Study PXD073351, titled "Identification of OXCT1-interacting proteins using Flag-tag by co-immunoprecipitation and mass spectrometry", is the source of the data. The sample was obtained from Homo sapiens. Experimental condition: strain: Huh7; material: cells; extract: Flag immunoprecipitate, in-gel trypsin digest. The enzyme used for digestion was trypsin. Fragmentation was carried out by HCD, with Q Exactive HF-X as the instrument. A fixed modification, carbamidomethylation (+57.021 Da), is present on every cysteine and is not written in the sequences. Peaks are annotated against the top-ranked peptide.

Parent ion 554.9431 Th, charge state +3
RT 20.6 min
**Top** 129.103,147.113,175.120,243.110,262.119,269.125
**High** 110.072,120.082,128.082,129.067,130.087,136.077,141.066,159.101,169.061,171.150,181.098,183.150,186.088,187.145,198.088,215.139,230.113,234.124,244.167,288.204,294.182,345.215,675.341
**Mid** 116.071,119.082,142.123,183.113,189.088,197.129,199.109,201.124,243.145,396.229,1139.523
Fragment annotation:
mz,ion
147.113,y1
345.215,y3
675.341,y13(2+)
186.088,b2
243.110,b3
129.103,y1-H2O
130.087,y1-NH3
116.071,y2-NH3(2+)
169.061,b2-NH3
Match: ANGAPISQGVDTANPTK with a sodium ion in place of a proton (+21.982 Da) (unlocalised)
Confidence in the match: uncertain, 40%